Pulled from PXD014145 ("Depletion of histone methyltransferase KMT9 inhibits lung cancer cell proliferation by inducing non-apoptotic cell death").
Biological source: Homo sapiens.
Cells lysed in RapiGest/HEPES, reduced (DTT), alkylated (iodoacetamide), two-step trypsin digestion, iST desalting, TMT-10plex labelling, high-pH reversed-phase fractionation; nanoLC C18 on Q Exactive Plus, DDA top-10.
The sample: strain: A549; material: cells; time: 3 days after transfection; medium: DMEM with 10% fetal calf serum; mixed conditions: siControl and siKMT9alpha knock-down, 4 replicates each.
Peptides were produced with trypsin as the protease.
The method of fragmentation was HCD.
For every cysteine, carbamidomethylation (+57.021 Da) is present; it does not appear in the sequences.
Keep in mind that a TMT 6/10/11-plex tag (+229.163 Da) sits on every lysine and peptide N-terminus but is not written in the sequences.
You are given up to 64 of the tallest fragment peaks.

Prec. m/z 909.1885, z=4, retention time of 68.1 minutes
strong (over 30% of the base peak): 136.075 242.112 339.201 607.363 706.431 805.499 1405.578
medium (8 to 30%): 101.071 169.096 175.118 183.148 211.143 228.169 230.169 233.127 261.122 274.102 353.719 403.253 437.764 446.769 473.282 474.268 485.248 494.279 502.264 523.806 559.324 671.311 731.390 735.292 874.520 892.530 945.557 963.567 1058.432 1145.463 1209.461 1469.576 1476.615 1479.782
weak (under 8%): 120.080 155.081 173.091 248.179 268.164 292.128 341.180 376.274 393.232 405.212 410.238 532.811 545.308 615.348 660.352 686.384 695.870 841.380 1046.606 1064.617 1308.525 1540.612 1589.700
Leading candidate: YTIVVSATASDAAPLQYLAPYSGCSM[+15.9949]GEYFR (99%)
Monoisotopic mass: 3632.7370 Da; Matched intensity: 79%; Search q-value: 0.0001; From protein: ATP synthase F(1) complex subunit alpha, mitochondrial (ATP5F1A, P25705); Protein's organism: Homo sapiens; Observed mass: 3632.725 Da; Order not shown by the fragments: A9-A13, P14-L18, P20-Y21, S22-M26, G27-E28, Y29-F30
Labelled peaks: 101.07 = Imm-Q; 120.08 = Imm-F; 136.08 = Imm-Y; 155.08 = internal-AT-H2O; 169.10 = internal-AP; 173.09 = internal-AT; 175.12 = y1; 183.15 = internal-PL-CO; 211.14 = internal-PL; 230.17 = cleaved tag; 233.13 = internal-PY-CO; 261.12 = internal-PY; 274.10 = internal-ASD; 292.13 = internal-QY; 339.20 = internal-PLQ; 393.23 = b1; 405.21 = internal-LQY; 410.24 = internal-APLQ; 485.25 = y3; 494.28 = b2; 502.26 = internal-PLQY; 607.36 = b3; 615.35 = internal-PLQYL; 671.31 = y5; 686.38 = internal-PLQYLA; 706.43 = b4; 735.29 = y12++; 805.50 = b5; 841.38 = y7-CH4SO; 874.52 = b6-H2O; 892.53 = b6; 945.56 = b7-H2O; 963.57 = b7; 1046.61 = b8-H2O; 1058.43 = y9-CH4SO; 1064.62 = b8; 1145.46 = y10-CH4SO; 1209.46 = y10; 1308.53 = y11-CH4SO; 1405.58 = y12-CH4SO; 1469.58 = y12; 1476.62 = y13-CH4SO; 1479.78 = b13; 1540.61 = y13; 1589.70 = y14-CH4SO